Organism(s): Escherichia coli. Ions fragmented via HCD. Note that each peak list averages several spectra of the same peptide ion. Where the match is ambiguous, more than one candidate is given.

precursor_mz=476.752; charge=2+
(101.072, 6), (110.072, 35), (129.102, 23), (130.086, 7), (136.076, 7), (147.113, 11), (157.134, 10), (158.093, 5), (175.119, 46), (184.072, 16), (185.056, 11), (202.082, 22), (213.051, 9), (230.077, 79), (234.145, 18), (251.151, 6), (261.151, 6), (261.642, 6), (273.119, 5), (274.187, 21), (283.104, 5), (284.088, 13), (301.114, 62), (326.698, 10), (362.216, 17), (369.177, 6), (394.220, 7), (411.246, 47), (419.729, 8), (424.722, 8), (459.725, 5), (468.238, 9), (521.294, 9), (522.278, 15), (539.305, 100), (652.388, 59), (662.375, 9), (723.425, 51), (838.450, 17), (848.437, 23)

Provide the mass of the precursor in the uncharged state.
By the relation M = (m/z − 1.00728) × 2, M is 951.489 Da.

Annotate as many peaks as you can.
y1 +R at 175.119; y2 +V at 274.187; y3 +H at 411.246; y4 +Q at 539.305; y5 +I at 652.388; y5++ at 326.698; y6 +A at 723.425; y6++ at 362.216; y7 +D at 838.450; y7++ at 419.729; b2 +ND at 230.077; b3 +A at 301.114; y1-NH3 at 158.093; y3-NH3 at 394.220; y4-H2O at 521.294; y4-NH3 at 522.278; y4-NH3++ at 261.642; b2-NH3 at 213.051; b3-H2O at 283.104; b3-NH3 at 284.088; a2 at 202.082; a3 at 273.119; precursor-NH3++ at 468.238; Imm-Q at 101.072; Imm-H at 110.072

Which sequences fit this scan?
NDAIQHVR
Assignment confidence: very high, 99%